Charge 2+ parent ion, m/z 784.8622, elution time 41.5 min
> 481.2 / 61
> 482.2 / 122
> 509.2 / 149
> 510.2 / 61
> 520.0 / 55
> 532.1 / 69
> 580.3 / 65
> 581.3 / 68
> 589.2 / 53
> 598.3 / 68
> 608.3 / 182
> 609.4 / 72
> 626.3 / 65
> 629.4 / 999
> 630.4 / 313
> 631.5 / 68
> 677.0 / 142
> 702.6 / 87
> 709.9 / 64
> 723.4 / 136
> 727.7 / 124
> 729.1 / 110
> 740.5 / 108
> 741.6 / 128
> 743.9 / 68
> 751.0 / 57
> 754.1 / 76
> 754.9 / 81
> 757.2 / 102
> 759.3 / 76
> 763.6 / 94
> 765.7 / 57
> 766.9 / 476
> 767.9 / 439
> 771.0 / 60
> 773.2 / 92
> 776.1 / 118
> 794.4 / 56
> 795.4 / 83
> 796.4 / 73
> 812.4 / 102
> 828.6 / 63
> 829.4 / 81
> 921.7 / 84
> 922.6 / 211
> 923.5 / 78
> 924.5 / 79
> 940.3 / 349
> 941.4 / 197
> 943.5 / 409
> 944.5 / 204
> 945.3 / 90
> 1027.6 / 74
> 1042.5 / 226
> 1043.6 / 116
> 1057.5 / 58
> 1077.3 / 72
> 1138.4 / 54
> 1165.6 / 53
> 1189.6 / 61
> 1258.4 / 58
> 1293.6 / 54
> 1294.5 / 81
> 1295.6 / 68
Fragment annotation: {"y5": 629.4, "y8 +DAQ": 943.5, "y9 +V": 1042.5, "y10 +F": 1189.6, "y11 2+ +Y": 677.0, "b5": 626.3, "b7 +DA": 812.4, "b8 +Q": 940.3, "b10 +PQ": 1165.6, "b11 +Q": 1293.6, "b4-H2O": 509.2, "b5-H2O": 608.3, "b6-H2O": 723.4, "b7-H2O": 794.4, "a5": 598.3, "precursor-H2O 2+": 776.1, "b5-H2O iso1": 609.4, "y5 iso1": 630.4, "b8 iso1": 941.4, "y8 iso1": 944.5, "y9 iso1": 1043.6}
Top hit: ESYFVDAQPQQKE
ID confidence: 0.99
Mods: none
Elemental formula: C69H101N17O25
Error: -3.6 ppm
Matched intensity: 49%
Observed mass: 1567.710 Da
Order not shown by the fragments: E1-S2, D6-A7, P9-Q10, K12-E13

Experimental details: Digestion of the proteins employed trypsin. The mass spectrometer used was LTQ Orbitrap Velos, with CID as the fragmentation method. MS2 resolution: low (0.5 m/z tolerance).